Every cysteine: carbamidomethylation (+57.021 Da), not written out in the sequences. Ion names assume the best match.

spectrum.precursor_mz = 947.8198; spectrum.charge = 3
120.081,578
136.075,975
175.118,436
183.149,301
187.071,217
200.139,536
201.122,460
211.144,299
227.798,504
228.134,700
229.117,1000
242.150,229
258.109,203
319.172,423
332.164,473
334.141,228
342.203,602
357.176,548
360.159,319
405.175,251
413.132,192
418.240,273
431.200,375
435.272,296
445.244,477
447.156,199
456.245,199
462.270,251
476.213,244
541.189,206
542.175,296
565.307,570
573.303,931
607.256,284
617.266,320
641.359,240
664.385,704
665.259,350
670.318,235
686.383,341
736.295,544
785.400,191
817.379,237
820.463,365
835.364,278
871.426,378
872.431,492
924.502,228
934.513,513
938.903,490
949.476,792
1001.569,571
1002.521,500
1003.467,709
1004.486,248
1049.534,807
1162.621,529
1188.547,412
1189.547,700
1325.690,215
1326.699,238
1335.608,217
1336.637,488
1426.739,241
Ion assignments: [(175.12, "y1 +R"), (319.17, "y3 +GS"), (418.24, "y4 +V"), (565.31, "y5 +F"), (664.39, "y6 +V"), (820.46, "y8 +GV"), (934.51, "y9 +N"), (1049.53, "y10 +D"), (1162.62, "y11 +L"), (1325.69, "y12 +Y"), (1426.74, "y13 +T"), (229.12, "b2 +VE"), (342.20, "b3 +L"), (641.36, "b6 +LGE"), (573.30, "y11-17^2"), (924.50, "b9-18"), (201.12, "a2"), (120.08, "imm. F"), (136.08, "imm. Y"), (1326.70, "y12 M+1")]
Peptide call: VELLGETSIAECLTYLDNGVVFVGSR
Conf.: very high, 99%
Modified residues: only the fixed ones
Protein: DNA damage-binding protein 1 (Ddb1, Q3U1J4)
Protein positions: 302-327
Protein's organism: Mus musculus
Order taken from the database: V1-E2, L4-E6, T7-L13, G19-V20, G24-S25

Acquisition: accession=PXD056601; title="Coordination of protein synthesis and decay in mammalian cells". This one is from Mus musculus. Enzyme: trypsin. Note that the data were acquired on Orbitrap Exploris 480 with HCD fragmentation.